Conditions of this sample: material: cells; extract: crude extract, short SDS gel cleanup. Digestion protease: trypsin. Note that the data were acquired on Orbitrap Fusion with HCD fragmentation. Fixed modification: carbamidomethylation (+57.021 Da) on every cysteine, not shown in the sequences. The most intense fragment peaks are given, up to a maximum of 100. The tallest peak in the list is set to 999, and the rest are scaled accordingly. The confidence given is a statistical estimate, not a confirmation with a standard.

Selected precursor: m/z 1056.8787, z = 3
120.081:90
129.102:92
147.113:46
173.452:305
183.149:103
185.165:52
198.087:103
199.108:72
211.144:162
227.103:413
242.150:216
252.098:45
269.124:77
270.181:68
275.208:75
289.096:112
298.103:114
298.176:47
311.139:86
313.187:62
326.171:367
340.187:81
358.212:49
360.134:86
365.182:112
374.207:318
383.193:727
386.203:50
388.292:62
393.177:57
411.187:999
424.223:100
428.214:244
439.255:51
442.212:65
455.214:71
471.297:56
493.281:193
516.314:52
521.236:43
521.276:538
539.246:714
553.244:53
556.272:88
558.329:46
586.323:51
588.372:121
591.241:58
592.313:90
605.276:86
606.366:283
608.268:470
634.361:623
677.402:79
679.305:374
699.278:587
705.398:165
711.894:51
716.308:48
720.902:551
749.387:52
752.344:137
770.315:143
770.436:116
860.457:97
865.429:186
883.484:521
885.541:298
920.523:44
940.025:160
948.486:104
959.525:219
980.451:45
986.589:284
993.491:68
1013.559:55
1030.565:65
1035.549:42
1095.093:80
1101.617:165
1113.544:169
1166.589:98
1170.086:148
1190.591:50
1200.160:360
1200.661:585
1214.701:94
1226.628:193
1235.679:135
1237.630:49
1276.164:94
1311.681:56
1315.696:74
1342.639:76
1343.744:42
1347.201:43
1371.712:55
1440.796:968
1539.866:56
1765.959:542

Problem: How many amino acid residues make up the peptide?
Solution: The peptide has 28 residues.

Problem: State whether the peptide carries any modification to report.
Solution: Yes. To be listed: cyclisation to pyroglutamate on the N-terminus.

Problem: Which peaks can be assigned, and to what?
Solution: 147.113 (y1); 275.208 (y2); 388.292 (y3); 588.372 (y5); 885.541 (y8); 986.589 (y9); 1101.617 (y10); 1214.701 (y11); 1343.744 (y12); 1440.796 (y13); 720.902 (y13^2); 1539.866 (y14); 770.436 (y14^2); 1765.959 (y16); 883.484 (y16^2); 940.025 (y17^2); 1013.559 (y18^2); 1095.093 (y19^2); 1200.160 (y21^2); 1235.679 (y22^2); 1315.696 (y23^2); 298.103 (b3); 411.187 (b4); 539.246 (b5); 699.278 (b6); 770.315 (b7); 980.451 (b9); 129.102 (y1-18); 711.894 (y13-18^2); 393.177 (b4-18); 521.236 (b5-18); 383.193 (a4); 183.149 (internal-PL-28); 199.108 (internal-TP); 211.144 (internal-PL); 227.103 (internal-PE); 242.150 (internal-LQ); 289.096 (internal-QC); 298.176 (internal-PTV); 311.139 (internal-YF); 313.187 (internal-ALQ); 326.171 (internal-PEV); 340.187 (internal-LPE); 358.212 (internal-FLP); 360.134 (internal-QCA); 374.207 (internal-PLY); 424.223 (internal-LYF); 428.214 (internal-DALQ); 439.255 (internal-LPEV); 442.212 (internal-CAPL); 455.214 (internal-EVPE); 521.276 (internal-PLYF); 634.361 (internal-PLYFL); 120.081 (immonium F); 1200.661 (y21^2 M+1)

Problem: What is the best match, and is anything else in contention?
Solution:
1) [Gln->pyro-Glu]-QDALQCAPLYFLPEVPELDTPTVAEIKK (confidence 0.99)

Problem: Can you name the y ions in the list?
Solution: y1, y2, y3, y5, y8, y9, y10, y11, y12, y13, y14, y16, y17, y18, y19, y21, y22 and y23.

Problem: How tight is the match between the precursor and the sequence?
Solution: The expected m/z is 1056.8773, making the error +1.3 ppm.

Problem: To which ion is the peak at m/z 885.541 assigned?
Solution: The peak at m/z 885.541 is assigned to y8, which represents the last 8 residues (PTVAEIKK), charge 1+.

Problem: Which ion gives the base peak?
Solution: m/z 411.187 is assigned as b4, that is, the first 4 residues (QDAL), charge 1+.